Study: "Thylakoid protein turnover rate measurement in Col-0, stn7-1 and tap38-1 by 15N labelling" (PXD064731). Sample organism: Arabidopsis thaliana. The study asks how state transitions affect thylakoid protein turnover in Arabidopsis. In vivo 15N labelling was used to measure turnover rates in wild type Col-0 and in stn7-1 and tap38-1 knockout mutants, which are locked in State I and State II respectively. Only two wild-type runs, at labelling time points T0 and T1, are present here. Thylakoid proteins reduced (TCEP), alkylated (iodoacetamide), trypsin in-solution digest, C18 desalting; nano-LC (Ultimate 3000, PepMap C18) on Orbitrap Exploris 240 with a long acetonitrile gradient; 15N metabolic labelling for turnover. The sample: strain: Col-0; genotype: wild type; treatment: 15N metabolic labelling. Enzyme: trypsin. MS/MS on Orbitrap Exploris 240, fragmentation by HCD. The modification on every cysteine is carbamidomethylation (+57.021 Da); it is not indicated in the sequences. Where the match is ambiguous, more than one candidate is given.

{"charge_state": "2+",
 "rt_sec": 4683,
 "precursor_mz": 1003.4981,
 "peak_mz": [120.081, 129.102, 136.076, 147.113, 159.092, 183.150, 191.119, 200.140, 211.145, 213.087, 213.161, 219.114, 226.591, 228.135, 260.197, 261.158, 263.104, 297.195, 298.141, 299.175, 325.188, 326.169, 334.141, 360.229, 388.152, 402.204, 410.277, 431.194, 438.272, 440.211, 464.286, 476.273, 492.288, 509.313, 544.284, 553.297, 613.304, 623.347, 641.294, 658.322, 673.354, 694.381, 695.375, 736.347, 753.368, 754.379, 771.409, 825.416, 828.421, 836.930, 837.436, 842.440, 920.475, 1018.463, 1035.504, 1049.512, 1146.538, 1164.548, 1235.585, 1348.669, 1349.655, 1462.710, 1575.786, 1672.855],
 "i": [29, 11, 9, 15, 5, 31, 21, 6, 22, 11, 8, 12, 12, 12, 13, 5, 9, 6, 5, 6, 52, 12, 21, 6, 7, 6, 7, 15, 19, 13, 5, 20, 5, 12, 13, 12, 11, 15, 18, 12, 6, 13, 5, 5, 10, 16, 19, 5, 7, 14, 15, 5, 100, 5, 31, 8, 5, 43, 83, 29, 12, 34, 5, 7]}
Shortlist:
1) AFDPLNLAEDPEAFSELK (confident)
Elemental formula: C91H136N20O31 | Calculated mass: 2004.9680 Da | Intensity explained: 82% | Bonds covered: 14 of 17 | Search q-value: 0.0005 | Cleavage: one end was not made by the enzyme | Order not fixed by the main ion series: A1-F2, P11-E12, S15-E16
Interpreted peaks:
147.113 → y1
260.197 → y2
476.273 → y4
623.347 → y5
694.381 → y6
920.475 → y8
1035.504 → y9
1164.548 → y10
1235.585 → y11
1348.669 → y12
1462.710 → y13
1575.786 → y14
1672.855 → y15
836.930 → y15 2+
219.114 → b2
334.141 → b3
431.194 → b4
544.284 → b5
658.322 → b6
771.409 → b7
842.440 → b8
129.102 → y1-H2O
1146.538 → y10-H2O
828.421 → y15-NH3 2+
641.294 → b6-NH3
754.379 → b7-NH3
825.416 → b8-NH3
191.119 → a2
183.150 → internal-PL-CO
200.140 → internal-LN-CO
211.145 → internal-PL
213.087 → internal-DP
228.135 → internal-LN
263.104 → internal-FD
298.141 → internal-PEA
299.175 → internal-NLA
325.188 → internal-PLN
438.272 → internal-PLNL
509.313 → internal-PLNLA
120.081 → imm. F
837.436 → y15 2+ iso1